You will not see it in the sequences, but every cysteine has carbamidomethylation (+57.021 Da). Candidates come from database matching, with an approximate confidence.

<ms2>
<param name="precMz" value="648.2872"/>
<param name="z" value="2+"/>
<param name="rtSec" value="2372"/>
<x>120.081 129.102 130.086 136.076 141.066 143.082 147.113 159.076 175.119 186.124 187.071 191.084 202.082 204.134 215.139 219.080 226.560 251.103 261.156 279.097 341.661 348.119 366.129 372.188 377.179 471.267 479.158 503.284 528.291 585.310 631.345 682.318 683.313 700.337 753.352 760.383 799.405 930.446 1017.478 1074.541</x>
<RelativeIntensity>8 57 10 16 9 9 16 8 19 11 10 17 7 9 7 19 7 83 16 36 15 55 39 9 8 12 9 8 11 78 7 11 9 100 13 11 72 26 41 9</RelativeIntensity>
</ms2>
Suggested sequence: DYSMVDGGPAQR 99%
Molecular formula: C53H82N16O20S; Calculated mass: 1294.5612 Da; Matched intensity: 70%; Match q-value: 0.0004; Organism: Fervidobacterium pennivorans; Precursor neutral mass: 1294.560 Da; Order not fixed by the main ion series: D1-Y2, P9-Q11
Peak identities: Y immonium at 136.076, y1 at 175.119, internal SM-CO at 191.084, internal SM at 219.080, a2 at 251.103, b2 at 279.097, b3-H2O at 348.119, b3 at 366.129, y4 at 471.267, b4-H2O at 479.158, y5 at 528.291, y6 at 585.310, y7-NH3 at 683.313, y7 at 700.337, y8 at 799.405, y9 at 930.446, y10 at 1017.478
Probably co-isolated: ADTKEHAISNLEQLENK/3 at m/z 647.33, with y1 at 147.113, b2 at 187.071, y2 at 261.156, y4 at 503.284, y5 at 631.345, b6 at 682.318, b7 at 753.352, y6 at 760.383, y9 at 1074.541

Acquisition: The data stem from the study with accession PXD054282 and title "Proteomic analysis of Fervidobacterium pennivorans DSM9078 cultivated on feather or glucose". Derived from Fervidobacterium pennivorans DSM 9078. Proteins were extracted by bead-beating, briefly run into SDS-PAGE as a single band, alkylated and digested with trypsin. Peptides were analysed on an Orbitrap Exploris 480 in data-dependent mode and quantified by spectral counting. The digesting enzyme was trypsin. Instrument used: Orbitrap Exploris 480.